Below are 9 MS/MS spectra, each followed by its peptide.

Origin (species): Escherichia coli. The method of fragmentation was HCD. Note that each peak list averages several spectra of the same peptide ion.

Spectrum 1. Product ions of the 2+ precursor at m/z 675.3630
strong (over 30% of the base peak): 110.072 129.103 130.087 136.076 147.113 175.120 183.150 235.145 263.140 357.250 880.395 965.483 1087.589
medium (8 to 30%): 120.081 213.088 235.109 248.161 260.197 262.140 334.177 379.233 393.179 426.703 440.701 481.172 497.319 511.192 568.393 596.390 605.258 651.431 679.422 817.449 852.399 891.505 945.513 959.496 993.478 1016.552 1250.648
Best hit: VYAAQSTHLPLK, carrying a sodium ion in place of a proton (+21.982 Da) at an undetermined site
Estimated probability: 0.99
Organism: Escherichia coli
Annotated peaks: Imm-H (110.072) | Imm-Y (136.076) | a2 (235.145) | b2 (263.140) | b3 (334.177) | y3 (379.233) | y7 (817.449) | y8 (945.513) | y9 (1016.552) | y10 (1087.589) | y11 (1250.648)

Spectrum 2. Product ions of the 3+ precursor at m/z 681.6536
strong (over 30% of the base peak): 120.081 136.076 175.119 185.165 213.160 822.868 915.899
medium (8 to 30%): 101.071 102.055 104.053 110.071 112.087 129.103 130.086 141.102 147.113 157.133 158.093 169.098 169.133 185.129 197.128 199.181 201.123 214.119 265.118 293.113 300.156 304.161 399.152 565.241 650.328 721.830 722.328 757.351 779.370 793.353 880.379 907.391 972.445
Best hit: VLADMAAAEQELEQAFER plus a sodium ion in place of a proton (+21.982 Da), site not determined
Estimated probability: 0.99
Organism: Escherichia coli
Annotated peaks: Imm-Q (101.071) | Imm-E (102.055) | Imm-M (104.053) | Imm-R-NH3 (112.087) | Imm-F (120.081) | int LA-CO (157.133) | y1-NH3 (158.093) | y1 (175.119) | int LA (185.129) | a2 (185.165) | b2 (213.160) | int AAA (214.119) | int E[Cation:Na]L (265.118) | int LAD (300.156) | y2 (304.161) | y5 (650.328) | y12^2 (721.830) | y12^2 13C (722.328) | y13^2 (757.351) | y6 (779.370) | y14^2 (822.868) | y15^2 (880.379) | y16-NH3^2 (907.391) | y16^2 (915.899) | y17^2 (972.445)

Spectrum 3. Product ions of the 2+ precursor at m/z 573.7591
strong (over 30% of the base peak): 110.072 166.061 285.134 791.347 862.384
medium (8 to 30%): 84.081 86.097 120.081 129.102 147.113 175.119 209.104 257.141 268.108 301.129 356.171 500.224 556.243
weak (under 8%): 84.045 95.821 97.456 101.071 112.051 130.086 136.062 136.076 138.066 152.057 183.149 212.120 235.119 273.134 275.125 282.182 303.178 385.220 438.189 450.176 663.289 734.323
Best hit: FHAGANVGC[Carboxymethyl]GR
Estimated probability: 0.99
Calculated monoisotopic mass: 1145.5036 Da; Bonds covered: 8 of 10; Organism: Escherichia coli
Annotated peaks: Imm-H (110.072) | Imm-F (120.081) | y1 (175.119) | int HA (209.104) | a2 (257.141) | y5^2 (275.125) | b2 (285.134) | b3 (356.171) | y4 (450.176) | y10^2 (500.224) | y6 (663.289) | y7 (734.323) | y8 (791.347) | y9 (862.384)

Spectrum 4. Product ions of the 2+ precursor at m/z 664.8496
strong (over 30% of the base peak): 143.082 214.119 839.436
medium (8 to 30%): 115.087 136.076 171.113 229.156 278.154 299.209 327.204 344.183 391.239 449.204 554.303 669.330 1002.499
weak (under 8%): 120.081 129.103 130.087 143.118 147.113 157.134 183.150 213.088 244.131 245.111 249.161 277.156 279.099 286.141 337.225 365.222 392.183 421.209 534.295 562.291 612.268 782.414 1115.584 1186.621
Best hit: [Carbamyl]-VALYGIDYLMK
Estimated probability: 0.99
Calculated monoisotopic mass: 1327.6846 Da; Bonds covered: 10 of 10; Organism: Escherichia coli
Annotated peaks: a1 (115.087) | y1-H2O (129.103) | y1-NH3 (130.087) | Imm-Y (136.076) | b1 (143.082) | int GI-CO (143.118) | y1 (147.113) | int GI (171.113) | b2 (214.119) | int LY-CO (249.161) | int LY (277.156) | y2 (278.154) | int DY (279.099) | int GID (286.141) | a3 (299.209) | b3 (327.204) | y3 (391.239) | int IDY (392.183) | int YGID (449.204) | y4 (554.303) | y5 (669.330) | y6 (782.414) | y7 (839.436) | y8 (1002.499) | y9 (1115.584) | y10 (1186.621)

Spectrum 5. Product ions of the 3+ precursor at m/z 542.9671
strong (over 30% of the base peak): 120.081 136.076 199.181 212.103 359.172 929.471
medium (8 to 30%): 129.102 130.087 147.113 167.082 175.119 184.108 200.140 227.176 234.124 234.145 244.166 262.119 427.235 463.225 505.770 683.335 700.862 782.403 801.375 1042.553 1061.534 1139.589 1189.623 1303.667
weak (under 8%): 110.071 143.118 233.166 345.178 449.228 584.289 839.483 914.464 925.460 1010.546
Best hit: LLPNFIFVANIESK, carrying a sodium ion in place of a proton (+21.982 Da) at an undetermined site
Estimated probability: 0.99
Organism: Escherichia coli
Annotated peaks: Imm-F (120.081) | y1-H2O (129.102) | y1-NH3 (130.087) | y1 (147.113) | int PN-CO (184.108) | a2 (199.181) | int PN (212.103) | b2 (227.176) | int NF-CO (234.124) | y2 (234.145) | int NF (262.119) | int PNF (359.172) | y6 (683.335) | y12^2 (700.862) | y7 (782.403) | y8 (929.471) | y9 (1042.553) | y10 (1189.623) | y11 (1303.667)

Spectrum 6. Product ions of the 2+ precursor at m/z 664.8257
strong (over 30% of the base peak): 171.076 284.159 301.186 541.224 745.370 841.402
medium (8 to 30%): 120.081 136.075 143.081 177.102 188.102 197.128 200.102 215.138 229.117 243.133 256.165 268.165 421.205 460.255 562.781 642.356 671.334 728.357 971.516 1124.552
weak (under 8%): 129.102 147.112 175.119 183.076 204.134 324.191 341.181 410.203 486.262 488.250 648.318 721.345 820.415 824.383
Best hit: AQEN[Oxidation]DLPADALR
Estimated probability: 0.90
Calculated monoisotopic mass: 1327.6368 Da; Bonds covered: 3 of 11
Annotated peaks: y1 (175.119) | b2-NH3 (183.076) | b2 (200.102) | y6 (642.356)

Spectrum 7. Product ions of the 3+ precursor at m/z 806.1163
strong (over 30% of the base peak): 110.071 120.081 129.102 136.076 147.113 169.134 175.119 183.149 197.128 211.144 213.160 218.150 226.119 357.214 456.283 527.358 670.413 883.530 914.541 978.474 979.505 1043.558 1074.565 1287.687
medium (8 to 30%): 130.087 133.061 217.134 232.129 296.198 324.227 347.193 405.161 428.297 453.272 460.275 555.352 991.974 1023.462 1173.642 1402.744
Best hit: M[Oxidation]AIKKLDVVTQVC[Carbamidomethyl]PFPLIEAK
Estimated probability: 0.90
Calculated monoisotopic mass: 2415.3270 Da; Bonds covered: 8 of 20
Annotated peaks: Imm-F (120.081) | y1-H2O (129.102) | y1-NH3 (130.087) | y1 (147.113) | y2 (218.150) | int PLI (324.227) | y3 (347.193) | int KLD (357.214) | int C[Carbamidomethyl]PF (405.161) | int PLIE (453.272) | int KLDV (456.283) | y5-H2O (555.352) | y6 (670.413) | y8 (914.541) | y9 (1074.565) | y10 (1173.642) | y12 (1402.744)

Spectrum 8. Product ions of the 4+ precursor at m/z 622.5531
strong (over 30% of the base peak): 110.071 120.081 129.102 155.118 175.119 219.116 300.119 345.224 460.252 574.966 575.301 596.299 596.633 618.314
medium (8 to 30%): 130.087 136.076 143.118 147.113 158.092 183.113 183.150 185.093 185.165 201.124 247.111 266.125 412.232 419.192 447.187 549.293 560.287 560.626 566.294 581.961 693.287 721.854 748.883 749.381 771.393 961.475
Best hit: M[Oxidation]VPCDFIAPAITHNPLSDHHQK
Estimated probability: 0.85
Runners-up: other 0.15
Calculated monoisotopic mass: 2486.1835 Da; Bonds covered: 6 of 21; Organism: Escherichia coli
Annotated peaks: Imm-H (110.071) | Imm-F (120.081) | y1-H2O (129.102) | y1-NH3 (130.087) | y1 (147.113) | b2-CH4SO (183.113) | a2 (219.116) | b2 (247.111) | y3 (412.232) | y4 (549.293) | y13^2 (749.381) | y8 (961.475)

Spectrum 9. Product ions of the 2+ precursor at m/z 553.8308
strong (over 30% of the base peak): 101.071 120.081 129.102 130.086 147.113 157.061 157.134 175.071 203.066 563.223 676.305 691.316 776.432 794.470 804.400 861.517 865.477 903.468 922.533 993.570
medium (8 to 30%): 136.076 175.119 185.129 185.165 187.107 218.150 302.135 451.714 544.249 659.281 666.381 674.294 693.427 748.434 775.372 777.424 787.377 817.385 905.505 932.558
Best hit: IAQTLLNLAK and a sodium ion in place of a proton (+21.982 Da), position not fixed by the fragments
Estimated probability: 0.90
Organism: Escherichia coli
Annotated peaks: Imm-Q (101.071) | a2 (157.134) | b2 (185.129) | y6 (693.427) | y7 (794.470) | y8-NH3 (905.505) | y8 (922.533) | y9 (993.570)